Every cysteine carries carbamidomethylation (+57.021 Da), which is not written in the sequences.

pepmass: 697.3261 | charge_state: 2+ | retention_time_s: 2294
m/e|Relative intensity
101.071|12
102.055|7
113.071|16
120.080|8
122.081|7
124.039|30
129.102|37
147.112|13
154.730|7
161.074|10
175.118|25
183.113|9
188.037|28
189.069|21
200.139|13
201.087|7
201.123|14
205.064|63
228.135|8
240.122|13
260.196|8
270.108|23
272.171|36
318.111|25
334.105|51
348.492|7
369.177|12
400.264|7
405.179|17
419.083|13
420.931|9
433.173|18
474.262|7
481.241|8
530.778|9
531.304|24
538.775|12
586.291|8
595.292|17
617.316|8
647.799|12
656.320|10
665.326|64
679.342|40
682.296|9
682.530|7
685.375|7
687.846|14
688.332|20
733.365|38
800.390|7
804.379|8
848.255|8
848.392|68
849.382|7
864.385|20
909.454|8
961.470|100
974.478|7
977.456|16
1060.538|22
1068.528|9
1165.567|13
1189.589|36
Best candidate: GM[+15.9949]EVLDSDMKPR, probability 99%
Modified residues: oxidation on M2; Mass error: -0.1 ppm; Backbone bonds with an ion: 9 of 11
Annotation:
- 102.055: imm. E
- 175.118: y1
- 205.064: b2
- 270.108: b3-CH4SO
- 272.171: y2
- 334.105: b3
- 369.177: b4-CH4SO
- 400.264: y3
- 405.179: a4
- 433.173: b4
- 481.241: y8++
- 530.778: y9++
- 531.304: y4
- 586.291: y10-H2O++
- 595.292: y10++
- 665.326: precursor-CH4SO++
- 733.365: y6
- 848.392: y7
- 961.470: y8
- 1060.538: y9
- 1189.589: y10

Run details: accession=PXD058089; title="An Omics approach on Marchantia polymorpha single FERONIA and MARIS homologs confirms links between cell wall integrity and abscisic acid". Derived from Marchantia polymorpha. Cleaved with trypsin. Precursors were fragmented using HCD; instrument: Q Exactive Plus.